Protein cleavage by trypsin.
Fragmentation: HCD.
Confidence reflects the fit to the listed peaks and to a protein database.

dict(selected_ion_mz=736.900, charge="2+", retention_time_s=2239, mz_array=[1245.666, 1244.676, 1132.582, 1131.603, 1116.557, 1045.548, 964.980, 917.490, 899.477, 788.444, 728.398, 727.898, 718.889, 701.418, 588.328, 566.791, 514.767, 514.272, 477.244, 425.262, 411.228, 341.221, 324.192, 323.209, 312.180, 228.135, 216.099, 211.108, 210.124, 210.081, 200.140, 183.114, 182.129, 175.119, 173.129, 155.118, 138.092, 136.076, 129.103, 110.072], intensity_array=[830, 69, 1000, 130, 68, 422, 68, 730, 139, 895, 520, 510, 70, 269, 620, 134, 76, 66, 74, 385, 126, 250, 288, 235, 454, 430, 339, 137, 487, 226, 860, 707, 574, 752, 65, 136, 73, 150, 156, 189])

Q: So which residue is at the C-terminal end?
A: Arginine (R).

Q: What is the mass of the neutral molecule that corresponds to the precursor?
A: A neutral mass of 1471.785 Da follows from (m/z − 1.00728) × 2.

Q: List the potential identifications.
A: QVLSQQ[Deamidated]SLYLHR (good, 95%)

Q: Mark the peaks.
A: 110.072 immonium H, 136.076 immonium Y, 175.119 y1, 200.140 a2, 210.124 b2-H2O, 211.108 b2-NH3, 216.099 int(SQ), 228.135 b2, 312.180 y2, 323.209 b3-H2O, 324.192 b3-NH3, 341.221 b3, 411.228 b4-NH3, 425.262 y3, 514.272 y8-H2O++, 514.767 y8-NH3++, 566.791 y9++, 588.328 y4, 701.418 y5, 727.898 parent-H2O++, 728.398 parent-H2O++ M+1, 788.444 y6, 899.477 y7-H2O, 917.490 y7, 1045.548 y8, 1132.582 y9, 1245.666 y10

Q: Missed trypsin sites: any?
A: No.

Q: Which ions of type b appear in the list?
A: b2 and b3.

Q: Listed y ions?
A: y1, y2, y3, y4, y5, y6, y7, y8, y9 and y10.

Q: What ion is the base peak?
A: m/z 1132.582 is labelled y9, which refers to the last 9 residues (SQQSLYLHR), charge 1+.